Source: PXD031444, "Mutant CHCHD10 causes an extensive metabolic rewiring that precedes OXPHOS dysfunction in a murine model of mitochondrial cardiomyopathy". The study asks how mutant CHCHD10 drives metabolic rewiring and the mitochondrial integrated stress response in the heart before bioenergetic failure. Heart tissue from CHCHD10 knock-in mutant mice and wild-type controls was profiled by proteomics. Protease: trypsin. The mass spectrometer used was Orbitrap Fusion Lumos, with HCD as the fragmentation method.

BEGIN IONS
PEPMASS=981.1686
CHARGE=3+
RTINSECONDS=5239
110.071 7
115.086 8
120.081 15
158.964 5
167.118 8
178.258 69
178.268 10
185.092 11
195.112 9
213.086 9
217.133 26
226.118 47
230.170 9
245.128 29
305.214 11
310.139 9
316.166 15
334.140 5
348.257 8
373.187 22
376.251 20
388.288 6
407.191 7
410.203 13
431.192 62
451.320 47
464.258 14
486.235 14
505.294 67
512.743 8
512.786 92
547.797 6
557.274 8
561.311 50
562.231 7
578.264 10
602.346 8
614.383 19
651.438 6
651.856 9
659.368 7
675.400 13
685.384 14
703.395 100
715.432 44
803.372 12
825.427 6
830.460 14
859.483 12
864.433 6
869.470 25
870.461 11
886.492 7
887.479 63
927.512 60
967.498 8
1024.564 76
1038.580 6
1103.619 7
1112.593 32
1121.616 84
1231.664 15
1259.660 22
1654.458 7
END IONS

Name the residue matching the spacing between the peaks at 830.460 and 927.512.
The observed gap, 97.052, agrees with the residue mass of proline (P), 97.053.

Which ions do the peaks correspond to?
F immonium at 120.081 | internal PP-CO at 167.118 | internal PS at 185.092 | internal PP at 195.112 | internal PD at 213.086 | internal FP-CO at 217.133 | internal PQ at 226.118 | internal FP at 245.128 | whole tag at 305.214 | internal PPD at 310.139 | internal PFA at 316.166 | internal FAD at 334.140 | a1 at 348.257 | internal PQF at 373.187 | b1 at 376.251 | internal PPPD at 407.191 | internal PSPQ at 410.203 | internal PFAD at 431.192 | y1 at 451.320 | y5(2+) at 464.258 | b2 at 505.294 | y6(2+) at 512.786 | internal PSPQF at 557.274 | y7(2+) at 561.311 | internal PFADM at 562.231 | b3 at 602.346 | y2 at 614.383 | a4 at 675.400 | b4-H2O at 685.384 | b4 at 703.395 | y3 at 715.432 | y4 at 830.460 | a6 at 859.483 | b6-H2O at 869.470 | b6 at 887.479 | y5 at 927.512 | y6 at 1024.564 | b8 at 1112.593 | y7 at 1121.616 | a9 at 1231.664 | b9 at 1259.660

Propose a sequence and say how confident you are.
(+304.21)-AEPTPSPQFPFADMPPPDTYK(+304.21) (0.99)